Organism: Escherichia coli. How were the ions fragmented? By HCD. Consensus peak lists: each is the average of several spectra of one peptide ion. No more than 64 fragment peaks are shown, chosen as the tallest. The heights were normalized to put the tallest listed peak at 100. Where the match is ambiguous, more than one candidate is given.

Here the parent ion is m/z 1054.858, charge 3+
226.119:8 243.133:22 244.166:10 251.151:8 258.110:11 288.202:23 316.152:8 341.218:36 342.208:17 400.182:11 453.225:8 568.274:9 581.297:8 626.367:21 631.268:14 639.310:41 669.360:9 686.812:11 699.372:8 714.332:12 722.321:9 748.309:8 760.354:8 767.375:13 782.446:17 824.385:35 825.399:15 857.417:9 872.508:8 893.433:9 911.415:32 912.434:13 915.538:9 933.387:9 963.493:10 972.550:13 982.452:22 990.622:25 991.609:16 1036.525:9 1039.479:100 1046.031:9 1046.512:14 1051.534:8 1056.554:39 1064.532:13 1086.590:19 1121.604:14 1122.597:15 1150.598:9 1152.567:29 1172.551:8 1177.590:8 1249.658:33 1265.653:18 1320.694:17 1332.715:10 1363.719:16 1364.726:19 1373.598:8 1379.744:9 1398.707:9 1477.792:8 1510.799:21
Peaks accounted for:
* 453.225 = y3
* 581.297 = y4
* 767.375 = y5
* 824.385 = y6
* 911.415 = y7
* 982.452 = y8
* 1039.479 = y9
* 1152.567 = y10
* 1265.653 = y11
* 243.133 = b2
* 342.208 = b3
* 669.360 = b6
* 782.446 = b7
* 1398.707 = b13
* 568.274 = y10-17^2
* 1046.512 = y19-17^2
* 1036.525 = b10-18
* 825.399 = y6 iso1
Top hit: ELVPVMLSQGSQEDEAAILLGASGWQMFR
ID confidence: confident
Explained intensity: 37%
Backbone bonds with an ion: 14 of 28